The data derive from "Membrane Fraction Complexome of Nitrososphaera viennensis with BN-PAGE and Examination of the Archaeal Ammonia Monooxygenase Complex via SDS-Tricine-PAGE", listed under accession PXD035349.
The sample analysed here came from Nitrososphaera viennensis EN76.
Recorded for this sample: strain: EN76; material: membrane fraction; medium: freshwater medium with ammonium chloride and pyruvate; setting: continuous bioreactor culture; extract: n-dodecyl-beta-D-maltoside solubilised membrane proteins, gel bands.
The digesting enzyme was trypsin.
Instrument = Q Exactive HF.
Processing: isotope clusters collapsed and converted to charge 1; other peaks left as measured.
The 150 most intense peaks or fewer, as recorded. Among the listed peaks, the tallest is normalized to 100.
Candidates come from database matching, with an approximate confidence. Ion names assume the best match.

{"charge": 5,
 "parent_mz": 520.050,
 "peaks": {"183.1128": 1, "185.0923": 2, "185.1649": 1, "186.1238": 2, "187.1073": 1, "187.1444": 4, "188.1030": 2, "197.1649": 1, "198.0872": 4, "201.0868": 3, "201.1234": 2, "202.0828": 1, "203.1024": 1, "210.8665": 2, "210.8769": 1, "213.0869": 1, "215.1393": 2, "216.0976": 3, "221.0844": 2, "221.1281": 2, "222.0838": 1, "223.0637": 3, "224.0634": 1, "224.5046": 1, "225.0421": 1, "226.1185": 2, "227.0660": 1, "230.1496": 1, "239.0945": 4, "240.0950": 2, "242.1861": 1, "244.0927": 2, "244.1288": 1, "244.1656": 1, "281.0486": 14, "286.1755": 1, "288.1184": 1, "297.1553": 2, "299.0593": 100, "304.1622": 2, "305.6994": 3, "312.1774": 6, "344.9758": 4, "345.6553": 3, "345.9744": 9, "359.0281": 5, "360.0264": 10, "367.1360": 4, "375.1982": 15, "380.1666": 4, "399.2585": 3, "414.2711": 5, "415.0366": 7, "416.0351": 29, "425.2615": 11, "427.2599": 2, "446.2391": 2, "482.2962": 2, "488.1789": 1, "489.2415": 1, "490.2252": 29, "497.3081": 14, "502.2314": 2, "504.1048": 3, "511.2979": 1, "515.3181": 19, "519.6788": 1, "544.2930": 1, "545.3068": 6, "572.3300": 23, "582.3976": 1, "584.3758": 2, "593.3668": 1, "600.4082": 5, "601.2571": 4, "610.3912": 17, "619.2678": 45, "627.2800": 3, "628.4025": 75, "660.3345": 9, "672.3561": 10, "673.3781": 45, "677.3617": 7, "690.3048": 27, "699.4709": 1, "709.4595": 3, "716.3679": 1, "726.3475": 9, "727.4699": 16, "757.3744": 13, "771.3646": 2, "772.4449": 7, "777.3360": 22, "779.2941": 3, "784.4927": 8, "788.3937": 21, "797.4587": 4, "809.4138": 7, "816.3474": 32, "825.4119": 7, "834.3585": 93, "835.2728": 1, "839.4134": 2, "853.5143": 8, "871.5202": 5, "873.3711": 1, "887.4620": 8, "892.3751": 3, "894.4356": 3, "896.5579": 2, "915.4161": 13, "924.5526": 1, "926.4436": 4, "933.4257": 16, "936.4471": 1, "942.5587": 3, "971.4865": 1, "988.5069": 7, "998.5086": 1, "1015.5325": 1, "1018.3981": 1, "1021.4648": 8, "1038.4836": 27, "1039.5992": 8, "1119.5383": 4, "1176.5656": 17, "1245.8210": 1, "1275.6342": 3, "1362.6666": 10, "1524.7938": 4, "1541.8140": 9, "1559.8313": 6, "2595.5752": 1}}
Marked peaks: 757.3744 [y7]; 894.4356 [y8]; 1119.5383 [y10]; 1176.5656 [y11]; 1275.6342 [y12]; 1362.6666 [y13]; 988.5069 [y18-NH3++]; 213.0869 [b2-H2O]; 203.1024 [a2]
Peptide call: ETEEDRLM[+15.9949]TLSVGPQHPGSGHFR
Confidence: 0.90
Mods: oxidation on M8
Elemental formula: C109H170N34O38S
Share of listed intensity explained: 6%
Source protein: NADH-quinone oxidoreductase subunit D (nuoD, A0A060HPD0)
Residues the ladder does not order: E1-L10, P14-Q15, P17-R23